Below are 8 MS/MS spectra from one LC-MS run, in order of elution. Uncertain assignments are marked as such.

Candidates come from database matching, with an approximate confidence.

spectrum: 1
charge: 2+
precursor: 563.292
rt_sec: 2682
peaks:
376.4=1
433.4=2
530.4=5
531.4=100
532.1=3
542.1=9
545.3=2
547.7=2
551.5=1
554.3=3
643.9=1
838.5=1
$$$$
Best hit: (tmt)-C(cam)VM(ox)AMLR - very low; alternatively (tmt)-C(cam)VMAM(ox)LR - very low
The site of the modification is ambiguous.
Labelled peaks, assuming the first: 838.5 (b5+) | 554.3 (precursor-H2O++)

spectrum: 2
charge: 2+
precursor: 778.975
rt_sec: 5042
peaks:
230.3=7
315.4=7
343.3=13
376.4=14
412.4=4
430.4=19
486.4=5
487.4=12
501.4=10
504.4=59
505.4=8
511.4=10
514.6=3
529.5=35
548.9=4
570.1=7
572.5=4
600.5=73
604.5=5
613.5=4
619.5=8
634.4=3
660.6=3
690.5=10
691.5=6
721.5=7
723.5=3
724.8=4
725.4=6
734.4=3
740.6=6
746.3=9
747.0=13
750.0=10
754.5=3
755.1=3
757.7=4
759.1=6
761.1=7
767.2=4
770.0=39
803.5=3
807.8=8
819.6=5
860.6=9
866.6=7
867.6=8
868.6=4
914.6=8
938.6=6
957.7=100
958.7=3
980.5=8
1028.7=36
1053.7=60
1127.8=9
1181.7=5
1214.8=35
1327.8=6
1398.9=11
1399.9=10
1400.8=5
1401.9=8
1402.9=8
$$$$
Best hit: (tmt)-ISVAPGLADQK(tmt) - very high
Bond coverage: 10 of 10; Residues the ladder does not order: none
Labelled peaks: 376.4 (y1+) | 504.4 (y2+) | 619.5 (y3+) | 690.5 (y4+) | 803.5 (y5+) | 860.6 (y6+) | 957.7 (y7+) | 1028.7 (y8+) | 1127.8 (y9+) | 1214.8 (y10+) | 343.3 (b1+) | 430.4 (b2+) | 529.5 (b3+) | 600.5 (b4+) | 754.5 (b6+) | 867.6 (b7+) | 938.6 (b8+) | 1053.7 (b9+) | 1181.7 (b10+) | 486.4 (y2-H2O+) | 487.4 (y2-NH3+) | 412.4 (b2-H2O+) | 511.4 (b3-H2O+) | 315.4 (a1+) | 501.4 (a3+) | 572.5 (a4+) | 770.0 (precursor-H2O++) | 505.4 (y2+ isotope) | 868.6 (b7+ isotope) | 958.7 (y7+ isotope)

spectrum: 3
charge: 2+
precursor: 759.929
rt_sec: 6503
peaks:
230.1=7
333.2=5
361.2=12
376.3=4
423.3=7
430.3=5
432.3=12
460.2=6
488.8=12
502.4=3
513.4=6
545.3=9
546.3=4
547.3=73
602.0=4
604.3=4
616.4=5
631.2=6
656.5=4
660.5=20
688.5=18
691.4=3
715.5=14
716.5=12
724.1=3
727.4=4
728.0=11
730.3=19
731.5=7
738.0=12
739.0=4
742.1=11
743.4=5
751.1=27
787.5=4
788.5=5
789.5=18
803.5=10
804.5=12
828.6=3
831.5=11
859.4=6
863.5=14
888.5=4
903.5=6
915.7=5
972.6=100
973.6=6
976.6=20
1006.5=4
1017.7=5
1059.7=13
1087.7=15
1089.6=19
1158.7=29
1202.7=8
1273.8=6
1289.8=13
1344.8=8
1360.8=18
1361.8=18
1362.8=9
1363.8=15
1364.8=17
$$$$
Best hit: (tmt)-MADGSTALILAAR - very high
Bond coverage: 12 of 12; Residues the ladder does not order: none
Labelled peaks: 430.3 (y4+) | 656.5 (y6+) | 727.4 (y7+) | 828.6 (y8+) | 915.7 (y9+) | 972.6 (y10+) | 1087.7 (y11+) | 1158.7 (y12+) | 361.2 (b1+) | 432.3 (b2+) | 547.3 (b3+) | 604.3 (b4+) | 691.4 (b5+) | 863.5 (b7+) | 976.6 (b8+) | 1089.6 (b9+) | 1202.7 (b10+) | 1273.8 (b11+) | 1344.8 (b12+) | 333.2 (a1+) | 751.1 (precursor-H2O++) | 973.6 (y10+ isotope)

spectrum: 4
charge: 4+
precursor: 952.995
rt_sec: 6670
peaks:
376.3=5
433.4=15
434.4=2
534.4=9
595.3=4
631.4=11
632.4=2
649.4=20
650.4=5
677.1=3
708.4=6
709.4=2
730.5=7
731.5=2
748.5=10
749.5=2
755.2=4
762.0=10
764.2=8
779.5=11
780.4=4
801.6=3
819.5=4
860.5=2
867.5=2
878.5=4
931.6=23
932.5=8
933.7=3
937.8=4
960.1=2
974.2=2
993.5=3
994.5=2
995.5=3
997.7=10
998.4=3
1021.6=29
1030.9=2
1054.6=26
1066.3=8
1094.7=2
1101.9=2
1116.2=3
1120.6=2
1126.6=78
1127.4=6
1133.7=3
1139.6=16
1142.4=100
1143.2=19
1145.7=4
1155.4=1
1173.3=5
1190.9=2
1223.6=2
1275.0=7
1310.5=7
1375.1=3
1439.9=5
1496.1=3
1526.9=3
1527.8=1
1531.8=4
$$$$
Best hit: (tmt)-EEETAAAPPVEEGEEQK(tmt)PPAAEELAVDTGK(tmt) - high
Bond coverage: 10 of 29; Residues the ladder does not order: E1-A6, P8-K17, P18-A21, E22-L24
Labelled peaks: 376.3 (y1+) | 433.4 (y2+) | 534.4 (y3+) | 649.4 (y4+) | 748.5 (y5+) | 819.5 (y6+) | 1526.9 (y13+) | 764.2 (y13++) | 860.5 (b6+) | 931.6 (b7+) | 1142.4 (b17++) | 1310.5 (b21++) | 730.5 (y5-H2O+) | 801.6 (y6-H2O+) | 997.7 (y15-H2O++) | 631.4 (y4-H2O+ or y10++) | 1126.6 (y17-H2O++ or b28+++) | 434.4 (y2+ isotope) | 650.4 (y4+ isotope) | 731.5 (y5-H2O+ isotope) | 749.5 (y5+ isotope) | 1527.8 (y13+ isotope)

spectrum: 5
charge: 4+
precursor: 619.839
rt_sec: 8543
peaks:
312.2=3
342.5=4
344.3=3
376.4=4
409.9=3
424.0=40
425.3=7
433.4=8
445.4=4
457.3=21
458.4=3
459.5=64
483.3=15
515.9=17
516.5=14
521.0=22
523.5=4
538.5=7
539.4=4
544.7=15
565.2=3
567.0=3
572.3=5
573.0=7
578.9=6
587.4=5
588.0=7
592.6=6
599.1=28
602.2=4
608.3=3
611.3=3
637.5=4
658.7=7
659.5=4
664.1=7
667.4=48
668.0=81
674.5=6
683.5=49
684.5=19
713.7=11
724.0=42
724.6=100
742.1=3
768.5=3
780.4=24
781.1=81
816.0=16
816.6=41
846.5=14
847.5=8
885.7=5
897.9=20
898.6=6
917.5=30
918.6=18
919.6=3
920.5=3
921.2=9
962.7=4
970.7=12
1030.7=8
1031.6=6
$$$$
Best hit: (tmt)-NLPEYALLC(cam)QEHAAVLLHR - very high
Bond coverage: 13 of 18; Residues the ladder does not order: P3-E4, E11-A14, H18-R19
Labelled peaks: 312.2 (y2+) | 425.3 (y3+) | 538.5 (y4+) | 637.5 (y5+) | 523.5 (y9++) | 587.4 (y10++) | 667.4 (y11++) | 724.0 (y12++) | 483.3 (y12+++) | 780.4 (y13++) | 521.0 (y13+++) | 816.0 (y14++) | 544.7 (y14+++) | 897.9 (y15++) | 599.1 (y15+++) | 344.3 (b1+) | 457.3 (b2+) | 683.5 (b4+) | 846.5 (b5+) | 424.0 (b5++) | 917.5 (b6+) | 1030.7 (b7+) | 515.9 (b7++) | 920.5 (b14++) | 898.6 (y8-H2O+) | 458.4 (b2+ isotope) | 684.5 (b4+ isotope) | 847.5 (b5+ isotope) | 918.6 (b6+ isotope) | 1031.6 (b7+ isotope)

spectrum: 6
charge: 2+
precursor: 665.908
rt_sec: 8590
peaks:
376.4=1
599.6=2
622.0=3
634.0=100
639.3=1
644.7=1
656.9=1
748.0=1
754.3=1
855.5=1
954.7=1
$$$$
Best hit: (tmt)-M(ox)VNLLQIVR - high
Bond coverage: 0 of 8; Residues the ladder does not order: M1-R9
Labelled peaks: none made

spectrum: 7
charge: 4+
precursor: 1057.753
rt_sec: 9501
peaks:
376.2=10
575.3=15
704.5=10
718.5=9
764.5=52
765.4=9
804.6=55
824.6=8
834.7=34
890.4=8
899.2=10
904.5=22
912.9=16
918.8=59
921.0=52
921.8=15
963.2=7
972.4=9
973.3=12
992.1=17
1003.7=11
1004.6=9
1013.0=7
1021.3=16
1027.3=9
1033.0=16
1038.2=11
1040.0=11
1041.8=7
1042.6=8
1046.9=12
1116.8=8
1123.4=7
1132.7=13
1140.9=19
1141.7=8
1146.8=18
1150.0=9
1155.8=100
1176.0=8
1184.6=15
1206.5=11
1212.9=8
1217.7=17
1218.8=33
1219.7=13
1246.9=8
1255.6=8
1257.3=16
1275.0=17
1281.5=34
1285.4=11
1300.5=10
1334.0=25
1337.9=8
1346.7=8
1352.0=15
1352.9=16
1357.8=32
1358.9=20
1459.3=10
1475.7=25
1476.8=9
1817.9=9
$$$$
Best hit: (tmt)-TEDESLVENNDNIDEEAREELREQVYDAMGEK(tmt) - very high
Bond coverage: 18 of 31; Residues the ladder does not order: T1-E2, N10-D11, N12-D14, R18-E19, R22-V25, Y26-D27, A28-E31
Labelled peaks: 376.2 (y1+) | 764.5 (y5+) | 1042.6 (y7+) | 834.7 (y12++) | 899.2 (y13++) | 1041.8 (y15++) | 718.5 (y16+++) | 1206.5 (y18++) | 804.6 (y18+++) | 918.8 (y21+++) | 1033.0 (y24+++) | 1146.8 (y27+++) | 1176.0 (y28+++) | 1218.8 (y29+++) | 1257.3 (y30+++) | 575.3 (b3+) | 704.5 (b4+) | 904.5 (b6+) | 1003.7 (b7+) | 1246.9 (b9+) | 1475.7 (b11+) | 1817.9 (b14+) | 1281.5 (b20++) | 1337.9 (b21++) | 1155.8 (b27+++) | 1123.4 (y8-H2O+) | 1132.7 (b8+ or y17-H2O++) | 765.4 (y5+ isotope) | 1004.6 (b7+ isotope) | 1476.8 (b11+ isotope)

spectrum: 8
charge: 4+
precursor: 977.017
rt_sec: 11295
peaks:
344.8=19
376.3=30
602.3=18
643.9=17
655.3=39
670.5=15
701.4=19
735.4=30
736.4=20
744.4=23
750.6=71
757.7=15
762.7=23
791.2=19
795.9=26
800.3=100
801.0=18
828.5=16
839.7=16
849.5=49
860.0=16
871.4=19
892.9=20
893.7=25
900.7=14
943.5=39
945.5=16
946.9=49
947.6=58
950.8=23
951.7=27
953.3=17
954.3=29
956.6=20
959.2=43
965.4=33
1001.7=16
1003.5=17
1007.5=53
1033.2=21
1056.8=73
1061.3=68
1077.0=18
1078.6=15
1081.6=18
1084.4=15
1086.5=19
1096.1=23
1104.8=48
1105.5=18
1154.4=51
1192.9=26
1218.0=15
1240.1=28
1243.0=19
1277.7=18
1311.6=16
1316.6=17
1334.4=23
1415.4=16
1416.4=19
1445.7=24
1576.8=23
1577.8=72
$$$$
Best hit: (tmt)-QQALSSVQDVDVVVSDLVDPALLGAASMVLDYTTR - high
Bond coverage: 10 of 34; Residues the ladder does not order: Q1-L4, S5-V7, Q8-V13, D19-L23, G24-L30, D31-R35
Labelled peaks: 655.3 (y5+) | 946.9 (y18++) | 1003.5 (y19++) | 1061.3 (y20++) | 1104.8 (y21++) | 1154.4 (y22++) | 670.5 (b4+) | 943.5 (b7+) | 1007.5 (b17++) | 1056.8 (b18++) | 1311.6 (b23++) | 849.5 (b14++ or y7-H2O+)

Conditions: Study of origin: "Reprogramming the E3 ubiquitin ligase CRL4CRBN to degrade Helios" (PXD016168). Biological source: Homo sapiens. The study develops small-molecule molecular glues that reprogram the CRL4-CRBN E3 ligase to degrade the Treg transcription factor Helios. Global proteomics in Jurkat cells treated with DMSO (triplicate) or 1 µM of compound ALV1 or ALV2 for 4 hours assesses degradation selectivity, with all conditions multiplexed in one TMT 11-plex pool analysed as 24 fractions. The sample: run type: fraction series; strain: Jurkat; material: cells; health: T-cell acute lymphoblastic leukemia cell line; time: 4 hours; tmt channels: vehicle (DMSO) x3, ALV1 1 µM, ALV2 1 µM; fraction: 11. Proteins were cut into peptides with trypsin. The instrument in this experiment was Orbitrap Fusion Lumos; ions were fragmented by CID. Low-resolution MS/MS; allow 0.5 m/z on fragment masses.